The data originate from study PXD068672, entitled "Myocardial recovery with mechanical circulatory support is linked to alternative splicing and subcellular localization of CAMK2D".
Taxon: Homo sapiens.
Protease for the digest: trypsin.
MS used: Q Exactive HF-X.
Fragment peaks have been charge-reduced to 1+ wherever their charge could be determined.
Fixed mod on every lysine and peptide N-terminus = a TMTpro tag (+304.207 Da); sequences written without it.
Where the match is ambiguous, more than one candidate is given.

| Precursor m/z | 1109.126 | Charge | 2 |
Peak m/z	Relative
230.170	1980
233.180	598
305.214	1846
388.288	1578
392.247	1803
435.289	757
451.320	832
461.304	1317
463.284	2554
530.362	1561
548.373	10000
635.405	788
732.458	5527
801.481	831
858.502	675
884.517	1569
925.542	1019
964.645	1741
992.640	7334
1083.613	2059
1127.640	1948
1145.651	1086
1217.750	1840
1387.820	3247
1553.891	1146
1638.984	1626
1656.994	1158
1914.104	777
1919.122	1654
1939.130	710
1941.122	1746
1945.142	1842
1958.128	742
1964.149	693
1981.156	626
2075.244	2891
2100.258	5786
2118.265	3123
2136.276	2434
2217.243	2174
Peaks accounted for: y1 +K (451.32), y2 +P (548.37), y3 +S (635.41), y4 +P (732.46), b1 +S (392.25), b2 +A (463.28), b4 +PK (992.64), b6 +PQ (1217.75), y2-H2O (530.36), y5-H3PO4 (801.48), y8-H3PO4 (1127.64), y10-H3PO4 (1656.99), b8-H3PO4 (1387.82), a2 (435.29), a4 (964.65), precursor (2217.24), cleaved tag (305.21)
Assignment: SAPKPQTS(+79.97)PSPK
How sure: confident, 98%
Molecular formula: C77[13C]21H165N18[15N]6O30P
Calculated mass: 2216.2388 Da
Intensity explained: 55%
Backbone bonds with an ion: 8 of 11
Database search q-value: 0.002
Protein: Adenylyl cyclase-associated protein 1 (CAP1, Q01518)
Protein's organism: Homo sapiens
Observed mass: 2216.237 Da
Stretches of unproven order: P3-K4, P5-Q6, T7-S8